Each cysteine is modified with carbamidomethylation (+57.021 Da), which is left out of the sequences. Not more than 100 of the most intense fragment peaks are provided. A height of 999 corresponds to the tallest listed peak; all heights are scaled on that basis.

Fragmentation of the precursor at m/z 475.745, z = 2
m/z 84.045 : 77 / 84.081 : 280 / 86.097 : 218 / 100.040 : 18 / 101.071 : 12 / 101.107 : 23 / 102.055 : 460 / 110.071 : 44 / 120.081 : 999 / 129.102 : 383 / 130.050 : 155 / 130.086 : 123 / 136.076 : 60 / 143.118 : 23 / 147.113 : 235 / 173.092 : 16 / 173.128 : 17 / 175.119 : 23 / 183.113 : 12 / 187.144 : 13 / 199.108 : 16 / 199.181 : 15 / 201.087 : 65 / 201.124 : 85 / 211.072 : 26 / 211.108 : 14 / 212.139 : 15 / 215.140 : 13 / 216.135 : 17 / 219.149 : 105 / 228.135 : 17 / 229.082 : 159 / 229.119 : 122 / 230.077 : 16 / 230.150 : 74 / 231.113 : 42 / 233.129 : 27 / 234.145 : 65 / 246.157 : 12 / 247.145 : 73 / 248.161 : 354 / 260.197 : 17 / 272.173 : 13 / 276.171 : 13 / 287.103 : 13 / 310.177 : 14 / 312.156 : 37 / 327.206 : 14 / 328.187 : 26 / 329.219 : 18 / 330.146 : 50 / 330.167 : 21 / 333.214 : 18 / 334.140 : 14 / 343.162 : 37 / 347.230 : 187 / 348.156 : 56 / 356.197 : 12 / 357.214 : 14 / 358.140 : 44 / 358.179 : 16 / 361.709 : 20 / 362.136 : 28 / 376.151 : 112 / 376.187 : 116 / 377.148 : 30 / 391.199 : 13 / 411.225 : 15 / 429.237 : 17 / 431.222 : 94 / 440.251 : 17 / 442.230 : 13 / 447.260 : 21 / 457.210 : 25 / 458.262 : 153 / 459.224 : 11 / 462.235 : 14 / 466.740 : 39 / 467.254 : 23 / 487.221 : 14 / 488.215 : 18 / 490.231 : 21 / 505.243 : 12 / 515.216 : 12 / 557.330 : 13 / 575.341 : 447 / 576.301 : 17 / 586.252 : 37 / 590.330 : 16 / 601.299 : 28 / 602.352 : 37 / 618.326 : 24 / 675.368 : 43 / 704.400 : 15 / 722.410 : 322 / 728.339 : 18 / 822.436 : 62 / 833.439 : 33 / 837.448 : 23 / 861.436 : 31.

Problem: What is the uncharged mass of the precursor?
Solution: 949.475 Da, the result of (m/z minus 1.00728) times 2.

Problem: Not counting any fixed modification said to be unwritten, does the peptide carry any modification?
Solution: Yes, as follows: acetylation on the N-terminus.

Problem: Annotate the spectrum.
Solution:
m/z 120.081: immonium F
m/z 575.341: y(5)
m/z 129.102: y(1)-H2O
m/z 722.410: y(6)
m/z 84.081: immonium K-NH3
m/z 147.113: y(1)
m/z 86.097: immonium L/I
m/z 347.230: y(3)
m/z 229.082: b(2)
m/z 130.086: y(1)-NH3
m/z 229.119: int. ID
m/z 376.187: int. DFI
m/z 376.151: b(3)
m/z 201.124: int. LS
m/z 234.145: y(2)
m/z 201.087: a(2)
m/z 348.156: a(3)
m/z 358.140: b(3)-H2O
m/z 466.740: parent-H2O^2
m/z 586.252: b(5)-H2O
m/z 377.148: b(3) iso1
m/z 211.072: b(2)-H2O
m/z 101.107: immonium K
m/z 361.709: y(6)^2
m/z 329.219: y(3)-H2O
m/z 216.135: y(2)-H2O
m/z 429.237: int. IDLS
m/z 173.128: int. LS-CO
m/z 704.400: y(6)-H2O
m/z 557.330: y(5)-H2O
m/z 183.113: int. LS-H2O

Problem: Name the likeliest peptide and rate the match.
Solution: [+42.0106]-ADFIDLSK
Probability: 0.99
Could also be: none

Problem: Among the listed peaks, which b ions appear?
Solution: b2 and b3.

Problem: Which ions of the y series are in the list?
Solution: y1, y2, y3, y5 and y6.